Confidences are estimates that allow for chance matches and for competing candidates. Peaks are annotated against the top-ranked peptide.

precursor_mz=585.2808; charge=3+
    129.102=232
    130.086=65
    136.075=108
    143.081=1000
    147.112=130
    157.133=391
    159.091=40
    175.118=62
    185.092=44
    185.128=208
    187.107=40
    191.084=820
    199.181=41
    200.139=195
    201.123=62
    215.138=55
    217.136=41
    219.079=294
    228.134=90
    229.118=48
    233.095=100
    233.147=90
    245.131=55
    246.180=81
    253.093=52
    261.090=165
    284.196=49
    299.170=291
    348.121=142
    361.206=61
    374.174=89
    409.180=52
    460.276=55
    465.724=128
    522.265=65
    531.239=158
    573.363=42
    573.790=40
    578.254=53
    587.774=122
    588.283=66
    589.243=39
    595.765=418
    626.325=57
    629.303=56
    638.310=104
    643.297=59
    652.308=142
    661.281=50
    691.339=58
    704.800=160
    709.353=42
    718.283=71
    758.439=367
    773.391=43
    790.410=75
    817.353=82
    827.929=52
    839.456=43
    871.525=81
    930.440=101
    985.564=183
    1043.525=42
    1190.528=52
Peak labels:
y2 +LT: 233.147
b2 +SM: 219.079
b3 +E: 348.121
b12++: 704.800
y2-H2O: 215.138
a2: 191.084
Best hit: SMEMLVEHQAHDILT
Assignment confidence: 90%
PTMs: none
Share of listed intensity explained: 19%
Backbone bonds with an ion: 4 of 14
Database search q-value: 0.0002
Protein's organism: Homo sapiens
Apparently also in the isolation window: AINIGQLVDVK, 2+, precursor 585.35. Ions: y1 147.112, b2 185.128, y2 246.180, b3 299.170, y3 361.206, y4 460.276, y5 573.363, y7 758.439, y8 871.525, y9 985.564

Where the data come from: Species in the dataset: Homo sapiens and Mus musculus. The peptides come from proteins digested with trypsin. MS instrument: Q Exactive.